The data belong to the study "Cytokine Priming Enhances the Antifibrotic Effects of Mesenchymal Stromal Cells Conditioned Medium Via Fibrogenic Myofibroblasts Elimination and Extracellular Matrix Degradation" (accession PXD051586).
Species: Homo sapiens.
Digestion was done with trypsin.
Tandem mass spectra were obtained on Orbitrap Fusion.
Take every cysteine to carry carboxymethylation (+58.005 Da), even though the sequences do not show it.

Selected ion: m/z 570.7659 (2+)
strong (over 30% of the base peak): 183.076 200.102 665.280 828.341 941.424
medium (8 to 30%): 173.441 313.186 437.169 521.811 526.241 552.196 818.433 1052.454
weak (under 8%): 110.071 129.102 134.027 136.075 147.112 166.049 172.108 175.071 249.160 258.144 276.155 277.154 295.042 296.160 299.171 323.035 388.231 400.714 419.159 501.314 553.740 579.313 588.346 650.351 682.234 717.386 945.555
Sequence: AQLYIDCEK
Estimated probability: 99%
Runners-up: none found
Modified residues: only the fixed ones | Molecular formula: C49H77N11O18S | Error: +0.3 ppm | Intensity explained: 81% | Organism: Homo sapiens | Order not shown by the fragments: A1-Q2
Fragment matches: y1-H2O at 129.10, imm. Y at 136.08, y1 at 147.11, a2 at 172.11, b2-NH3 at 183.08, b2 at 200.10, int(LY-CO) at 249.16, y2-H2O at 258.14, y2 at 276.16, int(LY) at 277.15, b3-NH3 at 296.16, b3 at 313.19, y3-H2O at 419.16, y3 at 437.17, y8-H2O++ at 526.24, y4 at 552.20, y5 at 665.28, y6 at 828.34, y7 at 941.42, y8-NH3 at 1052.45
Probable co-eluting peptide: CCTESLVNR [z=2] - b2 at 323.04, y3 at 388.23, y4 at 501.31, y5 at 588.35, y6 at 717.39, y7 at 818.43